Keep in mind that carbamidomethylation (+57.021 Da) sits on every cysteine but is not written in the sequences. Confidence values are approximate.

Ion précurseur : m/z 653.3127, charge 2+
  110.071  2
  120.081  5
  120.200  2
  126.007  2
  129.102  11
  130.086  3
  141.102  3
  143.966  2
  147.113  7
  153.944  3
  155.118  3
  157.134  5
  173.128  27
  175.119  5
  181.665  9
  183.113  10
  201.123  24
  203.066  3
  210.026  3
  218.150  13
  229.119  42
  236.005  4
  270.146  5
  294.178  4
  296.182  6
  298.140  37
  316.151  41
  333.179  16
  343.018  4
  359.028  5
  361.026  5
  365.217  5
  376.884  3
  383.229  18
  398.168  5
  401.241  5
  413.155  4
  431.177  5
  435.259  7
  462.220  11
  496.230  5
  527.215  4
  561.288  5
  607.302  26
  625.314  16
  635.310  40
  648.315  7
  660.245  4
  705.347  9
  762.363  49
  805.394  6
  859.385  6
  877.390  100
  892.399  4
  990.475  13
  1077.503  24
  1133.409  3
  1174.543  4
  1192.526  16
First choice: LDSIN(+0.98)GGSVEDAK (99%)
Mods: deamidation on N5 | Formula: C53H88N14O24 | Mass error: +1.0 ppm | Backbone bonds with an ion: 12 of 12 | Protein match: Transcription termination factor Rho (rho, P9WHF3) | Residues: 294-306 | Observed mass: 1304.611 Da | Stretches of unproven order: none
Interpreted peaks: 129.102 y(1)-H2O, 130.086 y(1)-NH3, 147.113 y(1), 201.123 a(2), 203.066 int DS, 218.150 y(2), 229.119 b(2), 298.140 b(3)-H2O, 316.151 b(3), 333.179 y(3), 431.177 int DSIN(+0.98), 462.220 y(4), 561.288 y(5), 648.315 y(6), 705.347 y(7), 762.363 y(8), 859.385 y(9)-H2O, 877.390 y(9), 990.475 y(10), 1077.503 y(11), 1192.526 y(12)

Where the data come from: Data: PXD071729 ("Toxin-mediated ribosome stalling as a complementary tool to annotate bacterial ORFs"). The sample comes from Mycobacterium tuberculosis H37Rv. Digestion of the proteins employed trypsin. Mass spectrometer: Orbitrap Eclipse.